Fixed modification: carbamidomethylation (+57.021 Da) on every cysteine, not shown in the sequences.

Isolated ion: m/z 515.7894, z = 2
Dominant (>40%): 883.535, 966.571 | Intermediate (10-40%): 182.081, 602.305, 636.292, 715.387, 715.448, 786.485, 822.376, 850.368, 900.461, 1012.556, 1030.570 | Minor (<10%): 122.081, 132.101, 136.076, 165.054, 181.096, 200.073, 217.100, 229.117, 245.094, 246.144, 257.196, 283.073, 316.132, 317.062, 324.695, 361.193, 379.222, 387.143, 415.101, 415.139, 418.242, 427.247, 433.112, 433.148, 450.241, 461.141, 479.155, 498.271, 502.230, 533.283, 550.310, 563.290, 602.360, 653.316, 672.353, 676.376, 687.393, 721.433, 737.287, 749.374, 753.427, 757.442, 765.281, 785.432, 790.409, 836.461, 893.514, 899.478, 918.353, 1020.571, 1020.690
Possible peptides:
1. M[Oxidation]PALRSINL	0.99
Modified residues: oxidation on M1
Molecular formula: C44H79N13O13S
Calculated mass: 1029.5641 Da
Precursor mass error: +0.1 ppm
Explained intensity: 27%
Bonds covered: 7 of 8
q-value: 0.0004
Protein's organism: Homo sapiens
Peak identities: y1 = 132.101 | b2-CH4SO = 181.096 | a2 = 217.100 | y2-NH3 = 229.117 | b2 = 245.094 | y2 = 246.144 | b3 = 316.132 | b8++ = 450.241 | y5 = 602.360 | b6 = 672.353 | y6 = 715.448 | b7-CH4SO = 721.433 | a7 = 757.442 | b7 = 785.432 | y7 = 786.485 | y8 = 883.535 | b8 = 899.478 | prec = 1030.570

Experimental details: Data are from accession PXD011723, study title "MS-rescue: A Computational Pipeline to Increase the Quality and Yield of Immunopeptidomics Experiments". Sample origin: Homo sapiens. Digestion: none; peptides measured without protease treatment. The instrument was Orbitrap Fusion Lumos.